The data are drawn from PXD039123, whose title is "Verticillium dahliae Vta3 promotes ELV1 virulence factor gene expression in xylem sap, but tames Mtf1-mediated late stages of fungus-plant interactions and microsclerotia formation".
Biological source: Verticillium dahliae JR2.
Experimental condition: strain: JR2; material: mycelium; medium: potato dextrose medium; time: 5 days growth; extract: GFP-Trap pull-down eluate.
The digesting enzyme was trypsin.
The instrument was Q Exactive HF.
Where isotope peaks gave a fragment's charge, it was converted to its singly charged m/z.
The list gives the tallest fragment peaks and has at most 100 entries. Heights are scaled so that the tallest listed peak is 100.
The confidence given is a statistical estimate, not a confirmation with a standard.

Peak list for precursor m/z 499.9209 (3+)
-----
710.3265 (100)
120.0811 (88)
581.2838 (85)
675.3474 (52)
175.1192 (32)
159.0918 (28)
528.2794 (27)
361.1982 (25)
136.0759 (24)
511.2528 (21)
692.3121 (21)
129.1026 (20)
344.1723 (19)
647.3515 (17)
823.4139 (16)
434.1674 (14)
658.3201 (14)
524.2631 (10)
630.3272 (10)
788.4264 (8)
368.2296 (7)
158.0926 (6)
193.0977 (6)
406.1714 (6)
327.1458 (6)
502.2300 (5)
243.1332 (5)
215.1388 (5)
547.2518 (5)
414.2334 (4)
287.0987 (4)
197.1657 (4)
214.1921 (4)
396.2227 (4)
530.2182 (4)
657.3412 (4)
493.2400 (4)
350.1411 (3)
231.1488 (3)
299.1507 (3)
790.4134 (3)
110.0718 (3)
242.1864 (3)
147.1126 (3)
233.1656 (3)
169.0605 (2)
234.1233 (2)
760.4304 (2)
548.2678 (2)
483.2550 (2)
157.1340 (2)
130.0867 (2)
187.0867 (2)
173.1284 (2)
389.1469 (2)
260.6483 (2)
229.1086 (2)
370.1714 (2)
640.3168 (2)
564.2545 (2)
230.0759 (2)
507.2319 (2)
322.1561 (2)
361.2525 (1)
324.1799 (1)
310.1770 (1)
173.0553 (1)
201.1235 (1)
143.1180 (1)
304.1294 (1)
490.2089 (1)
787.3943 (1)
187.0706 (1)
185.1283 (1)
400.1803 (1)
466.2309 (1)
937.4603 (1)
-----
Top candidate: KIGDNFLEGYWR
How sure: 99%
Modifications: none
Theoretical neutral mass: 1496.7412 Da
Error: -0.2 ppm
Backbone bonds with an ion: 9 of 11
Order not fixed by the main ion series: K1-I2, G3-D4
Interpreted peaks: 120.0811 is immonium F, 136.0759 is immonium Y, 158.0926 is y1-NH3, 159.0918 is immonium W, 169.0605 is int EG-H2O, 173.0553 is int GD, 175.1192 is y1, 187.0706 is int EG, 214.1921 is a2, 215.1388 is int LE-CO, 230.0759 is int DN, 242.1864 is b2, 243.1332 is int LE, 287.0987 is int GDN, 344.1723 is y2-NH3, 361.1982 is y2, 396.2227 is b4-H2O, 400.1803 is int IGDN, 414.2334 is b4, 434.1674 is int GDNF, 507.2319 is y3-NH3, 511.2528 is b5-NH3, 524.2631 is y3, 528.2794 is b5, 564.2545 is y4-NH3, 581.2838 is y4, 647.3515 is a6, 657.3412 is b6-H2O, 658.3201 is b6-NH3, 675.3474 is b6, 692.3121 is y5-H2O, 710.3265 is y5, 788.4264 is b7, 823.4139 is y6